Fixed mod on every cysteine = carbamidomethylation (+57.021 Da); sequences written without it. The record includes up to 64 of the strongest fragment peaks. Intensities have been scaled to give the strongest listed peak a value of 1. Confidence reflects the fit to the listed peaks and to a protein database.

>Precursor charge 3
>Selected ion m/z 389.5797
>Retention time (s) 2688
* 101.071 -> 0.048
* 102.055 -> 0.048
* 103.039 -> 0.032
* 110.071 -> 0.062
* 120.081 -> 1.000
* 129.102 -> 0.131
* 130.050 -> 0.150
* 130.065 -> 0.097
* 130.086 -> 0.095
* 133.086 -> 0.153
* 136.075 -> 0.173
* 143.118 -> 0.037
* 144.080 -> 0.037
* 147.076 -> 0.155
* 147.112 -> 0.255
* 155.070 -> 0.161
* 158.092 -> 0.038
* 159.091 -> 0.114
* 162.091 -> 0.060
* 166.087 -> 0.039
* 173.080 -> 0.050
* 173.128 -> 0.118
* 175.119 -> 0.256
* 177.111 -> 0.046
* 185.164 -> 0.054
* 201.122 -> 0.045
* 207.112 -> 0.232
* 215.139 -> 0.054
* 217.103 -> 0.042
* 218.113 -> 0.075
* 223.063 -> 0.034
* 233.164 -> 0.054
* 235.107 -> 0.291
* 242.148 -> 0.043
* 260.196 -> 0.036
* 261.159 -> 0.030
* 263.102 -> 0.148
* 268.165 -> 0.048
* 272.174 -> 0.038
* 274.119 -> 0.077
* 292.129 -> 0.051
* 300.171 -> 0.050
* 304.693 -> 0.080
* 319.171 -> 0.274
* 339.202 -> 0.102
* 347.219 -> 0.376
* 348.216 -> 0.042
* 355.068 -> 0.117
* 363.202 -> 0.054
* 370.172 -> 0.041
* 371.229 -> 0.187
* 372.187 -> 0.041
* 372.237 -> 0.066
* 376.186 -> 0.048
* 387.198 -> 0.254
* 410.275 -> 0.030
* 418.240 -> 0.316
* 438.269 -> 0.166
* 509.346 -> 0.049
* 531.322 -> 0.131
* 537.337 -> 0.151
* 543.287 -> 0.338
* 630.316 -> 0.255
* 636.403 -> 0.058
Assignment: VPGLAVVIVGSR (0.99)
Mods: none
Chemical formula: C53H95N15O14
Calculated monoisotopic mass: 1165.7183 Da
Neutral mass: 1165.717 Da
Residues the ladder does not order: V1-A5, G10-S11
Ion assignments:
418.24 → y4
319.17 → y3
175.12 → y1
438.27 → b5
537.34 → b6
531.32 → y5
636.40 → b7
509.35 → a6
158.09 → y1-NH3
410.28 → a5

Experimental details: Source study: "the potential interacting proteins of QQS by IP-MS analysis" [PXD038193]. Material from Arabidopsis thaliana was analysed. The sample: material: anthers; time: flower stage 12-15; genotype: wild type; extract: anti-FLAG immunoprecipitation. Digestion: trypsin. The instrument was LTQ, and the fragmentation method was HCD.